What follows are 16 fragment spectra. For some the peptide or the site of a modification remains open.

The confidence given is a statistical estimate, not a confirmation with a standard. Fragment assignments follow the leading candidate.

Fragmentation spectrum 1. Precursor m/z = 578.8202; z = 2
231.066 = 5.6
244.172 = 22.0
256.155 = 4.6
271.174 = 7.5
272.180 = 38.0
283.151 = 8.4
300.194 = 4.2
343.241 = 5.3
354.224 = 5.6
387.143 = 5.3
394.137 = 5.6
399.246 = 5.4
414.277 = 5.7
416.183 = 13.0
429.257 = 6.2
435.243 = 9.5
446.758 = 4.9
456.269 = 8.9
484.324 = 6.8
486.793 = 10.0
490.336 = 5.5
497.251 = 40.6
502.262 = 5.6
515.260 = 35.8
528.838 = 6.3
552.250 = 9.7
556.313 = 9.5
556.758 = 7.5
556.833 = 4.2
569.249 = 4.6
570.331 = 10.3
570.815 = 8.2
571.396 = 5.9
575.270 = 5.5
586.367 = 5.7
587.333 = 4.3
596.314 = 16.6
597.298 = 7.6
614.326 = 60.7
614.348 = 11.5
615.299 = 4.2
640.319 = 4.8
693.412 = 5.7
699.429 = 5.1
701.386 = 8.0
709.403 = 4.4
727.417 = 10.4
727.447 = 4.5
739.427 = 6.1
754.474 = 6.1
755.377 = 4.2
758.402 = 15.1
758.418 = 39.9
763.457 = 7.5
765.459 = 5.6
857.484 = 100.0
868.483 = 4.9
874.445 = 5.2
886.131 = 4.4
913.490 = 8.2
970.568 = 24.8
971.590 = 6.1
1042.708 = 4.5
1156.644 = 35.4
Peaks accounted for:
y2 +PK	244.17
y3 +V	343.24
y5 +DK	586.37
y6 +D	701.39
y7 +G	758.40
y8 +V	857.48
y9 +L	970.57
b3 +WLV	399.25
b4 +G	456.27
b8	913.49
b9-NH3^2	497.25
a2	272.18
precursor	1156.64
internal-GDDK	416.18
Candidate peptides:
* WLVGDDKVPK (firm)
Precursor error: -2.6 ppm
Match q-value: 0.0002
Taxon: Arabidopsis thaliana

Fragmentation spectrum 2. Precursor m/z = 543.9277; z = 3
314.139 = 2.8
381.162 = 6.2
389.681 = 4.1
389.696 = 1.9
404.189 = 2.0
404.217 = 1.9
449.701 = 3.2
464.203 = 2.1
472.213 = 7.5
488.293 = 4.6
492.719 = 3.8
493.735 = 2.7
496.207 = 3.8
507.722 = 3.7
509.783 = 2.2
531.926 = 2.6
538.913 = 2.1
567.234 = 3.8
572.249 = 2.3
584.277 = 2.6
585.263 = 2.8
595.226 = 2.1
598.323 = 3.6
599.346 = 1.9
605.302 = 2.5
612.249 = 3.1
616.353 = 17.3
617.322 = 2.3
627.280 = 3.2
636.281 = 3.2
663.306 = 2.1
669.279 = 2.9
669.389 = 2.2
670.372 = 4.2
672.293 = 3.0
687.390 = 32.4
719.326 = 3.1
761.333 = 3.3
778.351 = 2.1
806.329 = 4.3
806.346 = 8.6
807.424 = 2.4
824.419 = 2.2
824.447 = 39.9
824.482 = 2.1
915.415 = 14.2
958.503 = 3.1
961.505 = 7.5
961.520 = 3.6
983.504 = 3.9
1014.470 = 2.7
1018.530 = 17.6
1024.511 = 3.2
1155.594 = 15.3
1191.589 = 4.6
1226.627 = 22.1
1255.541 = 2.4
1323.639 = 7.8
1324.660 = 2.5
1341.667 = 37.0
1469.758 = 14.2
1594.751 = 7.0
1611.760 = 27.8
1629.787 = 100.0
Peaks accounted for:
y4	488.29
y5 +Q	616.35
y6 +A	687.39
y7 +H	824.45
y8 +H	961.51
y9 +G	1018.53
y10 +H	1155.59
y11 +A	1226.63
y12 +D	1341.67
y13 +K	1469.76
b5	612.25
b6 +G	669.28
b7 +H	806.33
b8^2 +H	472.21
b9^2 +A	507.72
b11^2 +QE	636.28
y5-H2O	598.32
y6-H2O	669.39
y6-NH3	670.37
y7-NH3	807.42
y7-NH3^2	404.22
y11-NH3^2	605.30
y12-H2O	1323.64
b5-NH3	595.23
b11-H2O^2	627.28
b13-H2O^2	719.33
a7	778.35
precursor	1629.79
Candidate peptides:
* C[+57.0215]KDAHGHHAQEALR (firm)
Precursor error: +1.4 ppm
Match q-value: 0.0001

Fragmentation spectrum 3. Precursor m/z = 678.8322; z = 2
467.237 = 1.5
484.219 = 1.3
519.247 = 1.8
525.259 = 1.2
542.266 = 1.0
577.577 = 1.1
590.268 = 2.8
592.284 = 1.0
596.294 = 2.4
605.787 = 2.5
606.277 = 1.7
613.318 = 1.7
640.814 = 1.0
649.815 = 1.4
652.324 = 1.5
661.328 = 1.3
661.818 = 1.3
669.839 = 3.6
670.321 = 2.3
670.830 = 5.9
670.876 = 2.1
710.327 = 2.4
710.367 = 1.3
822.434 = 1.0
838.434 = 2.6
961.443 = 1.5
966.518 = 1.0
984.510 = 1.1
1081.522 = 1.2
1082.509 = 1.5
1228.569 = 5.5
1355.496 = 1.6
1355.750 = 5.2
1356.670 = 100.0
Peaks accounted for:
y4	519.25
b4	596.29
b5 +N	710.33
b6 +K	838.43
b8 +QD	1081.52
b9^2 +E	605.79
y9-NH3^2	592.28
precursor-H2O^2	669.84
precursor-NH3^2	670.32
precursor	1356.67
Candidate peptides:
* RYFENKQDEK (good)
Precursor error: +2.1 ppm
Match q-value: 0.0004

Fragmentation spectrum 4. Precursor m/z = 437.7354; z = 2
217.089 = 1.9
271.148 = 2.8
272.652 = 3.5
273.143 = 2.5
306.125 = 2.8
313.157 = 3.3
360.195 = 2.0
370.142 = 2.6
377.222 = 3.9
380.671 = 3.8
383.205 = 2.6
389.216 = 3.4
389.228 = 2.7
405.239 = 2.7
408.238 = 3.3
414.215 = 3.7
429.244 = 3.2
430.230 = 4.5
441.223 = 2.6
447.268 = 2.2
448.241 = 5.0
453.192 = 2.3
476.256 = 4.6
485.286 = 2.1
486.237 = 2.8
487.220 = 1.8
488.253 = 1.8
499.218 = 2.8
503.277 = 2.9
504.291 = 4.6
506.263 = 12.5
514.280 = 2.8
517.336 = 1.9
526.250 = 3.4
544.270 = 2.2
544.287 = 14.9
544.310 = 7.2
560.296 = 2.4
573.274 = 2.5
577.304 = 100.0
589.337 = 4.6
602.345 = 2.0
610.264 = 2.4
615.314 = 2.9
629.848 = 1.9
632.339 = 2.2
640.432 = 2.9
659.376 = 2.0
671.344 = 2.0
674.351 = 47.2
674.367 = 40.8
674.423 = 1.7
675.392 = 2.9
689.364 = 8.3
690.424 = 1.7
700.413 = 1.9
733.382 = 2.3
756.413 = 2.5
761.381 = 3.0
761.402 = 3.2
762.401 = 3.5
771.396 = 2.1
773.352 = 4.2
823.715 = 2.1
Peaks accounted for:
y3 +TTR	377.22
y4 +E	506.26
y5 +A	577.30
y6 +P	674.35
y7 +S	761.38
y3-NH3	360.20
y4-H2O	488.25
Candidate peptides:
* LSPAETTR (firm)
Precursor error: +0.7 ppm
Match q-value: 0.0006

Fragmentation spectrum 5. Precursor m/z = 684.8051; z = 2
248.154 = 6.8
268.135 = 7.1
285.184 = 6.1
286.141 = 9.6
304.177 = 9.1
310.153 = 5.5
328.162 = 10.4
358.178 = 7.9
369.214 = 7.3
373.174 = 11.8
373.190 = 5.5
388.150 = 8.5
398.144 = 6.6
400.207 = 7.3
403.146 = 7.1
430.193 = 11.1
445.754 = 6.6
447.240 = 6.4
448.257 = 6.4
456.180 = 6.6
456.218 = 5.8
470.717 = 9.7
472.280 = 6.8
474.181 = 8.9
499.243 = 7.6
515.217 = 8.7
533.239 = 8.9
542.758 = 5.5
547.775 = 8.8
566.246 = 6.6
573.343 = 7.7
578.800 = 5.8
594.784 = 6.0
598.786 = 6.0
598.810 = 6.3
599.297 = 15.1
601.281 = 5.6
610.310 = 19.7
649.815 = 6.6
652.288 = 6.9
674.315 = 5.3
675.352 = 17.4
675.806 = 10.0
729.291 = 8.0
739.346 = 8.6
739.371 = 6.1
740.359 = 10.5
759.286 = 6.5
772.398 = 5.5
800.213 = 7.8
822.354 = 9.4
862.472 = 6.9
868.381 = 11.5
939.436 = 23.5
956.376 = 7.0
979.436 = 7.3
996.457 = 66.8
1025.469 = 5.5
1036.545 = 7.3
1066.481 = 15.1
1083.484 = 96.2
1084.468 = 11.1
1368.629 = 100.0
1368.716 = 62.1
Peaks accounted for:
y3 +YHK	447.24
y4 +Y	610.31
y5 +E	739.35
y6 +E	868.38
y7 +A	939.44
y8 +G	996.46
y9 +S	1083.48
y10^2 +L	598.79
b3 +GDL	286.14
b4 +S	373.17
b5 +G	430.19
y8-NH3	979.44
y9-H2O^2	533.24
b3-H2O	268.14
precursor-H2O^2	675.81
internal-EYY	456.18
Candidate peptides:
* GDLSGAEEYYHK (firm)
Precursor error: -2.7 ppm
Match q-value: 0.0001

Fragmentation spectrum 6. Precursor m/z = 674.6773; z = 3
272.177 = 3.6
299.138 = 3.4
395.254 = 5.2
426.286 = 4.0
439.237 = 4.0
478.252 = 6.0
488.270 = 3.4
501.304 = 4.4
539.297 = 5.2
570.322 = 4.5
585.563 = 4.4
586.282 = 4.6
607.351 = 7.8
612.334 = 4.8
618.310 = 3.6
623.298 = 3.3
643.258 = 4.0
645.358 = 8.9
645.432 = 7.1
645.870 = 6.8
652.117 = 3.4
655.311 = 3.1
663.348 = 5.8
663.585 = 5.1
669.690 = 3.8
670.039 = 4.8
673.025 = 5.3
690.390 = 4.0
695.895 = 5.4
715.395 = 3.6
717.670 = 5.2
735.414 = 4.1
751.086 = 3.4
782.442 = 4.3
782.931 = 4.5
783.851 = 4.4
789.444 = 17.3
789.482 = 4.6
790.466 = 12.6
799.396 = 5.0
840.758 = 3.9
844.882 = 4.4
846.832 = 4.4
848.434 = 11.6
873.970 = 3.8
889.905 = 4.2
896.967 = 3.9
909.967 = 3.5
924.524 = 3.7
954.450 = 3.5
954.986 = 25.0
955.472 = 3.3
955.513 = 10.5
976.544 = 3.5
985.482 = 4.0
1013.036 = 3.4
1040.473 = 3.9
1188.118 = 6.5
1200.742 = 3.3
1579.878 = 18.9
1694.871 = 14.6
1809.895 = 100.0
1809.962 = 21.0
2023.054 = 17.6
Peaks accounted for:
y10^2	612.33
y14	1694.87
y15 +D	1809.90
y16^2 +V	954.99
b7	799.40
b8^2 +R	478.25
Candidate peptides:
* LVDDQEVRYDPGFLIDK (good)
Precursor error: -0.2 ppm
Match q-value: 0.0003

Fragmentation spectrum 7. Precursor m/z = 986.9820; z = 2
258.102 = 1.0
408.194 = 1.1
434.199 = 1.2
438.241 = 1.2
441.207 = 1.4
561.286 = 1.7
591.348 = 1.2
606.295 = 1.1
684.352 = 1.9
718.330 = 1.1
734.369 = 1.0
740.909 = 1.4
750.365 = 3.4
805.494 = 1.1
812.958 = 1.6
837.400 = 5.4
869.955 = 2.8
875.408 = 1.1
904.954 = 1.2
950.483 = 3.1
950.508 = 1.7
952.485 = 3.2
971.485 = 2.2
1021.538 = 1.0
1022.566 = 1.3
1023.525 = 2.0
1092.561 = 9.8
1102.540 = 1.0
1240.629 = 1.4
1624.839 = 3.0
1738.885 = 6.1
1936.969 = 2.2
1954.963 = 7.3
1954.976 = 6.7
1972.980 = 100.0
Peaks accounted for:
y6	750.37
y7 +S	837.40
y8 +L	950.48
y10 +AA	1092.56
y12^2 +QF	684.35
y15 +SGL	1624.84
y16 +N	1738.89
b6	606.30
y17-NH3^2	904.95
precursor	1972.98
Candidate peptides:
* FSNSGLQFAALSC[+57.0215]EASRK (good)
Precursor error: +1.1 ppm
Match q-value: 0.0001

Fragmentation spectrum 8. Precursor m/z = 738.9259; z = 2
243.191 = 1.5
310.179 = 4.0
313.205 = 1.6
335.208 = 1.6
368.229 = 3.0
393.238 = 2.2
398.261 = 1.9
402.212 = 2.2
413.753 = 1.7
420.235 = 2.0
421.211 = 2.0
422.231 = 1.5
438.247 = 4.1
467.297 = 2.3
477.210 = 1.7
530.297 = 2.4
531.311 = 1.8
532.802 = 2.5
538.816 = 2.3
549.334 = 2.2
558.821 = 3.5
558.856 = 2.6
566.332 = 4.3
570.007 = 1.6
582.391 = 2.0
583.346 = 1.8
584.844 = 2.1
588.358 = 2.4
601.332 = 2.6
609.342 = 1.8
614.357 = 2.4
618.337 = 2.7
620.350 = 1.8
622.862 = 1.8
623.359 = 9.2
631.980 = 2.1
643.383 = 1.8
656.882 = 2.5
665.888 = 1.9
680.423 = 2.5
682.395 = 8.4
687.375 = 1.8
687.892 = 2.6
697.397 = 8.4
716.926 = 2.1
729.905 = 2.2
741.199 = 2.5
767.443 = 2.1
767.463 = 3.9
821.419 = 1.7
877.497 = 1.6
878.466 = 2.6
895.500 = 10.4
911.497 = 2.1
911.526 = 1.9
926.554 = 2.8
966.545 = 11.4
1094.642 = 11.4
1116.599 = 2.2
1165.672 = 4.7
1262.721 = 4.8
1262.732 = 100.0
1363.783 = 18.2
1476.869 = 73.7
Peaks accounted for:
y2 +YK	310.18
y3 +Q	438.25
y4 +K	566.33
y7 +ESI	895.50
y8 +A	966.55
y9 +K	1094.64
y10 +A	1165.67
y10^2	583.35
y11 +P	1262.72
y12 +T	1363.78
y12^2	682.40
b9	911.53
b12^2 +KQY	665.89
y3-NH3	421.21
y7-H2O	877.50
y7-NH3	878.47
y9-H2O^2	538.82
y11-H2O^2	622.86
y11-NH3^2	623.36
b12-H2O^2	656.88
precursor	1476.87
Candidate peptides:
* ITPAKAESIKQYK (firm)
Precursor error: +1.7 ppm
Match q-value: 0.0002

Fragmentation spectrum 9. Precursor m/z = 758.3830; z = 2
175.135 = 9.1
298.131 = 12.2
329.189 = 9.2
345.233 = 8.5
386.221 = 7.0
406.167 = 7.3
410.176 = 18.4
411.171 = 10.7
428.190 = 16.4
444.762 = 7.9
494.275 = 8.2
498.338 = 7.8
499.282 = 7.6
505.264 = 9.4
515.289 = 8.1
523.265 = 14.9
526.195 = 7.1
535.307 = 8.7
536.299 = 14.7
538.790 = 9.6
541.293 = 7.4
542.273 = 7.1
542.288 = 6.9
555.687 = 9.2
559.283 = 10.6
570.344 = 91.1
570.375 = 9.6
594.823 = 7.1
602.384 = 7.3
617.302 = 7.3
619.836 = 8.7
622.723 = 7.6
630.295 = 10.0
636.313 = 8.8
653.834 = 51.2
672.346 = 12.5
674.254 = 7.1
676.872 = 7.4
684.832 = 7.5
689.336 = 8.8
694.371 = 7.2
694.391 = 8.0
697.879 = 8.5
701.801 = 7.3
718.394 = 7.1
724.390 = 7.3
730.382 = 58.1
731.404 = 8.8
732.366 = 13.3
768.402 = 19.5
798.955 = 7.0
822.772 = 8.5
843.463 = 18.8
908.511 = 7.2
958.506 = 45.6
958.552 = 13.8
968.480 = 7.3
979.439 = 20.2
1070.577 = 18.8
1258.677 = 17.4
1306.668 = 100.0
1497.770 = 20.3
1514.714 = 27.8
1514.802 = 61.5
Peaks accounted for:
y3 +VAR	345.23
y5 +PQ	570.34
y6 +C[+57.0215]	730.38
y7 +L	843.46
y11	1258.68
b5	559.28
b7-H2O	768.40
Candidate peptides:
* EQSTINLC[+57.0215]PQVAR (good)
Precursor error: +0.2 ppm
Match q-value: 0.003

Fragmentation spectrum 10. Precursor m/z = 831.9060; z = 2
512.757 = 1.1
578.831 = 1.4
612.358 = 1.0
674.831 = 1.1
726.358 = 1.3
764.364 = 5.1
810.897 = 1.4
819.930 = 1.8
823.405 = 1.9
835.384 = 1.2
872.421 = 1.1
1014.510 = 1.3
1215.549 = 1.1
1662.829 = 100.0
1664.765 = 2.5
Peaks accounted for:
y9	1014.51
b7	835.38
precursor-NH3^2	823.41
Candidate peptides:
* KYDEIDAAPEERAR (tentative)

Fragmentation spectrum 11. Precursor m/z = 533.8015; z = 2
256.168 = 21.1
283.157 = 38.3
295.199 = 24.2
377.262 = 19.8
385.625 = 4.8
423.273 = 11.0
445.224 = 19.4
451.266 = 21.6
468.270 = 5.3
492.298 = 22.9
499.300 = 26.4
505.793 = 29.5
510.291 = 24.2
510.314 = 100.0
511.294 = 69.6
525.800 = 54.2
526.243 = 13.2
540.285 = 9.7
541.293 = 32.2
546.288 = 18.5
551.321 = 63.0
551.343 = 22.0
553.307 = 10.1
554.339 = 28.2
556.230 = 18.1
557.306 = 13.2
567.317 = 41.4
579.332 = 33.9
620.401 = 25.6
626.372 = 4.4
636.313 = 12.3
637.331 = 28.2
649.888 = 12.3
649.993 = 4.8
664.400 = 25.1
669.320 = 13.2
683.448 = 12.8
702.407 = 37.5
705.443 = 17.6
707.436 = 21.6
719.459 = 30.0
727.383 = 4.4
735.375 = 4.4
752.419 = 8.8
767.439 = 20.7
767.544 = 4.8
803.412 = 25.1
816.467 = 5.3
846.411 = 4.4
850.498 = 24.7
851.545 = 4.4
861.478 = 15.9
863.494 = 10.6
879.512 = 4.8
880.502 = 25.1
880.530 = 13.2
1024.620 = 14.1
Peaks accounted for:
y5	510.29
y7 +EK	767.44
y8 +L	880.50
b4	557.31
b7 +PPV	850.50
y8-NH3	863.49
b4-NH3	540.29
b5-NH3	637.33
Candidate peptides:
* WLEKPPVPT (good)
Precursor error: +2.4 ppm
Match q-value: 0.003

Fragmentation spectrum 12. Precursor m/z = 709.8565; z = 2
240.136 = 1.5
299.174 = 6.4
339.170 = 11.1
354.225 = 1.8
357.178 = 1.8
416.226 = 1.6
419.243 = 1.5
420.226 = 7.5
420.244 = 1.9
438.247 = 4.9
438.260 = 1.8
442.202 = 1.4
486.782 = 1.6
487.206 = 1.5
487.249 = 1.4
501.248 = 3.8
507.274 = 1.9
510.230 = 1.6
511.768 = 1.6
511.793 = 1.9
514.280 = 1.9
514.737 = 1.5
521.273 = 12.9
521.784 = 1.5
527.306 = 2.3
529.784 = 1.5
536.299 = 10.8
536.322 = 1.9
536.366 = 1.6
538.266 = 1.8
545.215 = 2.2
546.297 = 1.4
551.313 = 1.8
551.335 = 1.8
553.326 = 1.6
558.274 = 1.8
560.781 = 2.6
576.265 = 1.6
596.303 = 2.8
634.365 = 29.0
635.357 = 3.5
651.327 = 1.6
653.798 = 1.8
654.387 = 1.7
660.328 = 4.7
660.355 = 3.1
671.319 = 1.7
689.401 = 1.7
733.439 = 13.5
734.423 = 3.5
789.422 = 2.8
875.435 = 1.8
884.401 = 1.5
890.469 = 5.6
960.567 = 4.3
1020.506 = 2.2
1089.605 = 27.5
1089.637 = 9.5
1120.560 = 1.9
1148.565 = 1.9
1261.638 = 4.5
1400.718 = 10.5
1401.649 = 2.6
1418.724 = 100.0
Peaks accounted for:
y6	789.42
y7 +T	890.47
y9 +TE	1120.56
y9^2	560.78
y10^2 +A	596.30
y12^2 +GA	660.33
b4	299.17
y8-H2O^2	501.25
y12-H2O^2	651.33
precursor	1418.72
Candidate peptides:
* VGAATETELEDRK (good)
Precursor error: -4.5 ppm
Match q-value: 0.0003

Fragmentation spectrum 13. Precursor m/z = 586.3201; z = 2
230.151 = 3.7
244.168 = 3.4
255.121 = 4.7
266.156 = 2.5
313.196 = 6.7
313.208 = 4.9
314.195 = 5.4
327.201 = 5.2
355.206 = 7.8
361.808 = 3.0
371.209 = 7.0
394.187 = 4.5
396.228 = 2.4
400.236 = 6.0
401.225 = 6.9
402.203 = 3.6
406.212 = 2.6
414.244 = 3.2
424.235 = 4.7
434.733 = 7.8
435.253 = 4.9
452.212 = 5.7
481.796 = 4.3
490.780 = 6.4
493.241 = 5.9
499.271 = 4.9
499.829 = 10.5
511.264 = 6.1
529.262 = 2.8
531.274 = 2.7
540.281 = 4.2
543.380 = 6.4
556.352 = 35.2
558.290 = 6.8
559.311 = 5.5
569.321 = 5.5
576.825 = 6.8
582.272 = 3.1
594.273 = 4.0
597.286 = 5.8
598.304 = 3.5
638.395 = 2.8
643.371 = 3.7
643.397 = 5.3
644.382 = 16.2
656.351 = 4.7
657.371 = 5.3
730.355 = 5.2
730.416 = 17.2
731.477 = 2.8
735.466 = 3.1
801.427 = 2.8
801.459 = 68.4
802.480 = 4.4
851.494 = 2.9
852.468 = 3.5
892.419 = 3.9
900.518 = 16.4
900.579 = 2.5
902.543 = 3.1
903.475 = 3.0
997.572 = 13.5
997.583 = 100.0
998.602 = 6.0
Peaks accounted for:
y2 +PK	244.17
y5 +PSK	556.35
y6 +S	643.37
y7 +S	730.42
y8 +A	801.46
y8^2	401.23
y9 +V	900.52
y10 +P	997.57
b6	529.26
y10-NH3^2	490.78
Candidate peptides:
* SSPVASSPSKPK (firm)
Precursor error: +1.0 ppm
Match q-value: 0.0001

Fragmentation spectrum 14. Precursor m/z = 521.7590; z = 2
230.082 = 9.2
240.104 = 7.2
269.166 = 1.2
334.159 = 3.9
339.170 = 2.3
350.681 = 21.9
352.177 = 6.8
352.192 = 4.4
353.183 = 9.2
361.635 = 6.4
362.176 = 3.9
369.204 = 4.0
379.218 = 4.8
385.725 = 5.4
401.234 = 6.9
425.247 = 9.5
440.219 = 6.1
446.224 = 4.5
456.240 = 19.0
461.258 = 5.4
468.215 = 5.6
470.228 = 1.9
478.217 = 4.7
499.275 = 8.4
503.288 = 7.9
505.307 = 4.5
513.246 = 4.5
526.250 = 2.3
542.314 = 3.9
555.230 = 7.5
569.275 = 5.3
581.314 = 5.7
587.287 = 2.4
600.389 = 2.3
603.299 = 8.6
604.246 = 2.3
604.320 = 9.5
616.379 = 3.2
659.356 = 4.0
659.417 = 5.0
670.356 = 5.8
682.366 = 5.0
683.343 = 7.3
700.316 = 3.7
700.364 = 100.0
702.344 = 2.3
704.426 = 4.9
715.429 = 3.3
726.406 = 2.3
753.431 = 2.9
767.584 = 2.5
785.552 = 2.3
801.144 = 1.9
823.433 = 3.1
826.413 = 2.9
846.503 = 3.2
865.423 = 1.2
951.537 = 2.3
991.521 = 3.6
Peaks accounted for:
y3 +HGR	369.20
y4 +S	456.24
y5 +F	603.30
y6 +P	700.36
y6^2	350.68
b2 +DN	230.08
b4 +IP	440.22
b5 +F	587.29
y3-NH3	352.18
y6-NH3	683.34
b5-H2O	569.28
precursor-NH3^2	513.25
internal-PFSHG	526.25
Candidate peptides:
* DNIPFSHGR (firm)
Precursor error: +4.1 ppm
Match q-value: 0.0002
Taxon: Arabidopsis thaliana

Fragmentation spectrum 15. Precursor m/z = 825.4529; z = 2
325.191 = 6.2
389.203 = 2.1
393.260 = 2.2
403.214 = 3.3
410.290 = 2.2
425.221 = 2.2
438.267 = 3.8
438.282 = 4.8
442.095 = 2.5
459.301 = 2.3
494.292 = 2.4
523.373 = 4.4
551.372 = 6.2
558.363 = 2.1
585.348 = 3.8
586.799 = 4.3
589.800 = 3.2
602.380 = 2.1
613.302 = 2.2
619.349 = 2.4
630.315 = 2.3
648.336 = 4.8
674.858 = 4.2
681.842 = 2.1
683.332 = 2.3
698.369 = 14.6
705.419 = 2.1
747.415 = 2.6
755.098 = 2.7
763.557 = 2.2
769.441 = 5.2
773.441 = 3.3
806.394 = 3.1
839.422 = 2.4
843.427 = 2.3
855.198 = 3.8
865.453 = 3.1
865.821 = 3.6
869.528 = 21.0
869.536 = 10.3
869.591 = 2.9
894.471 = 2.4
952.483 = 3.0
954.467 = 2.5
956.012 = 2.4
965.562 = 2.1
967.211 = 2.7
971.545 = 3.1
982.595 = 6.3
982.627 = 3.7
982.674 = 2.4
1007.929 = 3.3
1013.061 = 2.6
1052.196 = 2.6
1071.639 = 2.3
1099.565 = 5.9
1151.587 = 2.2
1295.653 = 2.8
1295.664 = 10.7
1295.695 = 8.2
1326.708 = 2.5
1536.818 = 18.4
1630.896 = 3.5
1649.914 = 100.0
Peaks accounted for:
y7	705.42
y8 +C[+57.0215]	865.45
y9 +S	952.48
y10 +F	1099.57
y14	1536.82
b3 +IPN	325.19
b4 +L	438.27
precursor	1649.91
Candidate peptides:
* IPNLIFSC[+57.0215]GSTSLLK (good)
Precursor error: +3.3 ppm
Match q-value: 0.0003

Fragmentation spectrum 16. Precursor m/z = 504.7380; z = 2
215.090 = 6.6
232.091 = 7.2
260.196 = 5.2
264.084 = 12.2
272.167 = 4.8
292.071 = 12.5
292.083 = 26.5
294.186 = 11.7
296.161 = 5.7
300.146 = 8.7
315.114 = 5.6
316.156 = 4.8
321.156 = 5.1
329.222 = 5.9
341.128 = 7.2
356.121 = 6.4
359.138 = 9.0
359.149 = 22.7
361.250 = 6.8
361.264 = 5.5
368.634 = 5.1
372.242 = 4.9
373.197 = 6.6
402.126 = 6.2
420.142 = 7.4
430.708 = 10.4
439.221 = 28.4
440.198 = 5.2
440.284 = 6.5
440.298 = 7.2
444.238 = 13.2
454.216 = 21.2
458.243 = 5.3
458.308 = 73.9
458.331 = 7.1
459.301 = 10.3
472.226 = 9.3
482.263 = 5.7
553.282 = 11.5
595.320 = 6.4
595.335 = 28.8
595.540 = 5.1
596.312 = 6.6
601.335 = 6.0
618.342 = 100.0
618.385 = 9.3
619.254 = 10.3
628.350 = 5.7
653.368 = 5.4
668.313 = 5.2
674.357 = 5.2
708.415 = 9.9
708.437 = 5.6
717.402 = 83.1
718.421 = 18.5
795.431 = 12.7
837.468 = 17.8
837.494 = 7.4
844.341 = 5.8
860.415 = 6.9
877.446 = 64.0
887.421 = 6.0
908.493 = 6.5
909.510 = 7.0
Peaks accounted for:
y2 +LK	260.20
y3 +T	361.25
y4 +P	458.31
y5 +C[+57.0215]	618.34
y6 +V	717.40
y7 +C[+57.0215]	877.45
y7^2	439.22
b2 +MC[+57.0215]	292.08
y4-H2O	440.28
y7-NH3	860.42
y7-NH3^2	430.71
b7-H2O	844.34
a2	264.08
internal-C[+57.0215]VC[+57.0215]	420.14
internal-C[+57.0215]PTL	472.23
Candidate peptides:
* MC[+57.0215]VC[+57.0215]PTLK (good)
Precursor error: +1.2 ppm
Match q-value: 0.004
Taxon: Arabidopsis thaliana

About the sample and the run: organism=Arabidopsis thaliana. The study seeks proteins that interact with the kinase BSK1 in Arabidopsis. Proteolysis was carried out with trypsin. Instrument and fragmentation method: timsTOF Pro, CID.